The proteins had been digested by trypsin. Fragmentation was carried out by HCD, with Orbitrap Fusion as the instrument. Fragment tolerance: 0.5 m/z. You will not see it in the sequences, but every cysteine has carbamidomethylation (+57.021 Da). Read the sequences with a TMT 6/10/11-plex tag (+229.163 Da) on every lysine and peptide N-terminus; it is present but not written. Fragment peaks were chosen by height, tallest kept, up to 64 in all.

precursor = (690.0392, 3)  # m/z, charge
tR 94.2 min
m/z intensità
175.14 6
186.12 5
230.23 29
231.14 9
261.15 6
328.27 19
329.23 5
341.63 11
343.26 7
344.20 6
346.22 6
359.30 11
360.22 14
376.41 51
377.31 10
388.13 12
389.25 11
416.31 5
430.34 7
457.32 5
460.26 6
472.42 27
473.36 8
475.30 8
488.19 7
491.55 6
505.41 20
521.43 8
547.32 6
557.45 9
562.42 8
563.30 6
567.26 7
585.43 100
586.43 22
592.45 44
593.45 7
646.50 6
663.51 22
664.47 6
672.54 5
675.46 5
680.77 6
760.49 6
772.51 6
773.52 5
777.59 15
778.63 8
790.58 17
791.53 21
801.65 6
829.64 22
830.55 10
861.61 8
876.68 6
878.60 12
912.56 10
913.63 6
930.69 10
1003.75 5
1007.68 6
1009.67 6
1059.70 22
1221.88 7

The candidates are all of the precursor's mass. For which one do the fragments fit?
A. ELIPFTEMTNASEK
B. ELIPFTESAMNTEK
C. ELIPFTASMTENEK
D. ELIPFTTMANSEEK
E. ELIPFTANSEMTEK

A, which is ELIPFTEMTNASEK. Matches (b and y ions) = 14 for A, 10 for B, 7 for C, 7 for D and 7 for E.

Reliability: 99%
Interpreted peaks:
359.30,b1
376.41,y1
377.31,y1+i
472.42,b2
473.36,b2+i
505.41,y2
521.43,b7-H2O(2+)
557.45,a3
585.43,b3
586.43,b3+i
592.45,y3
593.45,y3+i
663.51,y4
760.49,y5-NH3
777.59,y5
778.63,y5+i
801.65,a5
829.64,b5
830.55,b5+i
861.61,y6-NH3
878.60,y6
912.56,b6-H2O
913.63,b6-H2O+i
930.69,b6
1009.67,y7
1059.70,b7